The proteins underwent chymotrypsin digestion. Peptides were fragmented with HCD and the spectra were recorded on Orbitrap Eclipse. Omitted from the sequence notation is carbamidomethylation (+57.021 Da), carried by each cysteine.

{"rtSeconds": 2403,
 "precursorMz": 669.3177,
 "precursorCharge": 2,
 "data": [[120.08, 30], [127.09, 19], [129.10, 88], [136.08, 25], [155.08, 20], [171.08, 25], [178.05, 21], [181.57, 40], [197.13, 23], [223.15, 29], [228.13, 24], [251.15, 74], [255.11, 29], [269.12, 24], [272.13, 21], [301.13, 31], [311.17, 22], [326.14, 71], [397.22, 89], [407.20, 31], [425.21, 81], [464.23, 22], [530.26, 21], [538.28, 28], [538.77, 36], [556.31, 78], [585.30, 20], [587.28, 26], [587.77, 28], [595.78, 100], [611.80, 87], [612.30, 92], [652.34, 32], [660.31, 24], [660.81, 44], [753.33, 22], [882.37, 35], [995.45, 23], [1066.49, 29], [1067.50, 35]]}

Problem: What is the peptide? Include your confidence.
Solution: DRAIEMERGNF
How sure: 0.99

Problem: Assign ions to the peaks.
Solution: 612.30 y10^2 iso1 | 611.80 y10^2 | 326.14 b3-NH3 | 882.37 y7 | 1067.50 y9 iso1 | 120.08 immonium F | 1066.49 y9 | 255.11 b2-NH3 | 660.31 precursor-H2O^2 | 995.45 y8 | 753.33 y6 | 272.13 b2 | 585.30 b5